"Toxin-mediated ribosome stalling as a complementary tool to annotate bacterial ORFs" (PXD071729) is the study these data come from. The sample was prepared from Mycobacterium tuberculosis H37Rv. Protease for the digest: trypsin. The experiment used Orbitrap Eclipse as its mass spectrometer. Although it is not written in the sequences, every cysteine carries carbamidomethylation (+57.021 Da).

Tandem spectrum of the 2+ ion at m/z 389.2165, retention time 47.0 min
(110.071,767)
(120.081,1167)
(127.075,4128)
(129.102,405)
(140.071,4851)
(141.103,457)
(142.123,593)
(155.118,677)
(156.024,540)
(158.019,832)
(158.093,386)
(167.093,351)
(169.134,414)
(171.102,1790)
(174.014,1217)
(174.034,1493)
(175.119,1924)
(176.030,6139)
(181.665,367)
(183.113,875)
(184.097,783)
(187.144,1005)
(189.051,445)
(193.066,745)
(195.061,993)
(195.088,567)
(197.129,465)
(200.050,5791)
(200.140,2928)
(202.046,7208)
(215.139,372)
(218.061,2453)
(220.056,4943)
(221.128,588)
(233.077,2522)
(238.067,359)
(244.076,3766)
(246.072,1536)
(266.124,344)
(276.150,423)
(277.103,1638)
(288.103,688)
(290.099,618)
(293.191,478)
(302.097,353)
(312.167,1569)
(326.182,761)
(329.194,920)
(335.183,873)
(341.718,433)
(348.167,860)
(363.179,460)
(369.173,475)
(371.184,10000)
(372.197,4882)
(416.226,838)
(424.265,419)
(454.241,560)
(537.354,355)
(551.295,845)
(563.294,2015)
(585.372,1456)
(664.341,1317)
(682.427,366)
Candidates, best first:
1. ITFSPGR - 90%
PTMs: none | Monoisotopic mass: 776.4181 Da | Share of listed intensity explained: 12% | Bonds covered: 5 of 6 | Source protein: Probable S-adenosylmethionine-dependent methyltransferase Rv3030 (Rv3030, P9WJZ1) | Location: 163-169 | Organism: Mycobacterium tuberculosis | Observed mass: 776.418 Da | Stretches of unproven order: P5-G6
Ions assigned:
(110.071,767) "none"
(120.081,1167) "immonium F"
(127.075,4128) "none"
(129.102,405) "none"
(140.071,4851) "none"
(141.103,457) "none"
(142.123,593) "none"
(155.118,677) "none"
(156.024,540) "none"
(158.019,832) "none"
(158.093,386) "y1-NH3"
(167.093,351) "none"
(169.134,414) "none"
(171.102,1790) "none"
(174.014,1217) "none"
(174.034,1493) "none"
(175.119,1924) "y1"
(176.030,6139) "none"
(181.665,367) "none"
(183.113,875) "none"
(184.097,783) "none"
(187.144,1005) "a2"
(189.051,445) "none"
(193.066,745) "none"
(195.061,993) "none"
(195.088,567) "none"
(197.129,465) "b2-H2O"
(200.050,5791) "none"
(200.140,2928) "none"
(202.046,7208) "none"
(215.139,372) "b2"
(218.061,2453) "none"
(220.056,4943) "none"
(221.128,588) "none"
(233.077,2522) "none"
(238.067,359) "none"
(244.076,3766) "none"
(246.072,1536) "none"
(266.124,344) "none"
(276.150,423) "none"
(277.103,1638) "none"
(288.103,688) "none"
(290.099,618) "none"
(293.191,478) "none"
(302.097,353) "none"
(312.167,1569) "y3-NH3"
(326.182,761) "none"
(329.194,920) "y3"
(335.183,873) "none"
(341.718,433) "none"
(348.167,860) "none"
(363.179,460) "none"
(369.173,475) "none"
(371.184,10000) "none"
(372.197,4882) "none"
(416.226,838) "y4"
(424.265,419) "none"
(454.241,560) "none"
(537.354,355) "none"
(551.295,845) "none"
(563.294,2015) "y5"
(585.372,1456) "none"
(664.341,1317) "y6"
(682.427,366) "none"